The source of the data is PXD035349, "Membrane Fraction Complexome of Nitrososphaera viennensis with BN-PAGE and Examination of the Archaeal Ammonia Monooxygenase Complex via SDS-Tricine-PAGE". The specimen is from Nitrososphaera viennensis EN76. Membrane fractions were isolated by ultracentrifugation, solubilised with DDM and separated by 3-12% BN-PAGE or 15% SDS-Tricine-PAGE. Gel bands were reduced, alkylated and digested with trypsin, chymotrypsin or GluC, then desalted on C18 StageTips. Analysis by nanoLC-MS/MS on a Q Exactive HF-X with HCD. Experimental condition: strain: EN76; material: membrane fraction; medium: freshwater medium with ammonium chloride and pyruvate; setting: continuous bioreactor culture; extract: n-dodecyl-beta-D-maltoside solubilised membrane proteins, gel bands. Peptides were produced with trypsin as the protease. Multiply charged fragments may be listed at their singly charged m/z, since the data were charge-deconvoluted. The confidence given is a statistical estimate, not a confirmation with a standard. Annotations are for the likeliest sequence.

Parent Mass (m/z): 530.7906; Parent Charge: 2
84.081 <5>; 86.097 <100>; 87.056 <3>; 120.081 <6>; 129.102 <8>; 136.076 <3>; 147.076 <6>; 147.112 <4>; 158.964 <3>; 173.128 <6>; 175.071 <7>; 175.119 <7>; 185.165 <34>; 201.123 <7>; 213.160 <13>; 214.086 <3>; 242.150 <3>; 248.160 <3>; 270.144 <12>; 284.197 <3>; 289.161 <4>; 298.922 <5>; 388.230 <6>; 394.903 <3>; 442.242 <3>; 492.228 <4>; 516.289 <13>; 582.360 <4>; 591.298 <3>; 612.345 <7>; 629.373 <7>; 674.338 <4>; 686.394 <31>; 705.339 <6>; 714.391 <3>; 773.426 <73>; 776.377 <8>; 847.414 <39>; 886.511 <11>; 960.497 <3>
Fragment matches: 175.12 y1, 289.16 y2, 388.23 y3, 516.29 y4, 629.37 y5, 686.39 y6, 773.43 y7, 886.51 y8, 175.07 b2, 612.35 y5-NH3, 270.14 b3-H2O, 147.08 a2, 173.13 SI-CO internal, 201.12 SI internal, 242.15 LQ internal, 86.10 imm. L/I, 87.06 imm. N
Leading candidate: SSISGLQVNR
How sure: very high
Modifications: none | Precursor error: -0.6 ppm | Matched intensity: 64% | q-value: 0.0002 | Observed mass: 1059.567 Da | Residues whose order the peaks leave open: none